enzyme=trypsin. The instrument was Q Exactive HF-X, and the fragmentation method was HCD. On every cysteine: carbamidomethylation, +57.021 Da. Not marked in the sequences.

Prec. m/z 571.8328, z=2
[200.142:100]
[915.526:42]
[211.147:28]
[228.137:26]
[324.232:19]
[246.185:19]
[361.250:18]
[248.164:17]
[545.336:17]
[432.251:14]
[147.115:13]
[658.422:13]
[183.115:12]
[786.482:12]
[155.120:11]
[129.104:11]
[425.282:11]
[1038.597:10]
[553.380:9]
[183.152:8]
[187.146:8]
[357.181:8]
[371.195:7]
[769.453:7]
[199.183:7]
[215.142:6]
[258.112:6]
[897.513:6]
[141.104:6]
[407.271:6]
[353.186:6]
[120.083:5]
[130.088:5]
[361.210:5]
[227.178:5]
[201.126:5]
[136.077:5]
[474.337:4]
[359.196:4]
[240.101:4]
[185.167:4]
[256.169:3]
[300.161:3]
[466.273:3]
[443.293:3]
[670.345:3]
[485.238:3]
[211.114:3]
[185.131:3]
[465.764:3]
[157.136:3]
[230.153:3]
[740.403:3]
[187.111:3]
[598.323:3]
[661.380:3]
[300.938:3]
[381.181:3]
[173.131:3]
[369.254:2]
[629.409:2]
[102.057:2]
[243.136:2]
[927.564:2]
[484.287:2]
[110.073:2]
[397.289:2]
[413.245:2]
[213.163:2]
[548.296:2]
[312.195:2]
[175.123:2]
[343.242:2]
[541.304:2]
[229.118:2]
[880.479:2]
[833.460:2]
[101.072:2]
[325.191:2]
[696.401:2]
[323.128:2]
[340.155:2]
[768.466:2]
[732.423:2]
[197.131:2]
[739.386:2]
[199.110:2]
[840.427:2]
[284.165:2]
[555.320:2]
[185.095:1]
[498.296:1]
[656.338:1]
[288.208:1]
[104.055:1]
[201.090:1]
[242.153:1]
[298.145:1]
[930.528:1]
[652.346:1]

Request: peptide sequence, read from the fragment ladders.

Neutral mass 1141.651 Da (precursor m/z 571.8328, 2+).

y series | from C-terminus | start H2O + H+ (19.018):
y1 147.115: +128.097 = K
y2 246.185: +99.070 = V
y3 361.210: +115.025 = D
y4 432.251: +71.041 = A
y5 545.336: +113.085 = L/I
y6 658.422: +113.086 = L/I
y7 786.482: +128.060 = Q
y8 915.526: +129.044 = E
What remains between the final y ion and the whole peptide (MH+)? 227.13 = tentatively A + R, or L/I + N, or Q + V, order unknown

b ladder as read from the N-terminus, with a proton (1.007) as the base:
b2 228.137: +227.130 = tentatively A + R, or L/I + N, or Q + V, order unknown
b3 357.181: +129.044 = E
b4 485.238: +128.057 = Q
b5 598.323: +113.085 = L/I

The steps fix [227.130 Da]EQLLADVK, where a mass stands for residues that they leave open. L stands for leucine or isoleucine, which have the same mass.

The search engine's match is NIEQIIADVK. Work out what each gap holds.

- NI: calculated 227.127, observed 227.130
The whole peptide comes to 1141.634 Da, against 1141.651 measured.

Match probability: 0.99
Annotated peaks: 101.072 (imm(Q)) | 102.057 (imm(E)) | 129.104 (y1-H2O) | 130.088 (y1-NH3) | 147.115 (y1) | 157.136 (internal-IA-CO) | 185.131 (internal-IA) | 199.183 (internal-II-CO) | 200.142 (a2) | 215.142 (internal-IE-CO) | 227.178 (internal-II) | 228.137 (b2) | 240.101 (internal-EQ-H2O) | 242.153 (internal-QI) | 243.136 (internal-IE) | 246.185 (y2) | 258.112 (internal-EQ) | 300.161 (internal-IAD) | 340.155 (b3-NH3) | 353.186 (internal-IEQ-H2O) | 357.181 (b3) | 361.210 (y3) | 371.195 (internal-IEQ) | 413.245 (internal-IIAD) | 432.251 (y4) | 485.238 (b4) | 545.336 (y5) | 598.323 (b5) | 658.422 (y6) | 768.466 (y7-H2O) | 769.453 (y7-NH3) | 786.482 (y7) | 897.513 (y8-H2O) | 915.526 (y8)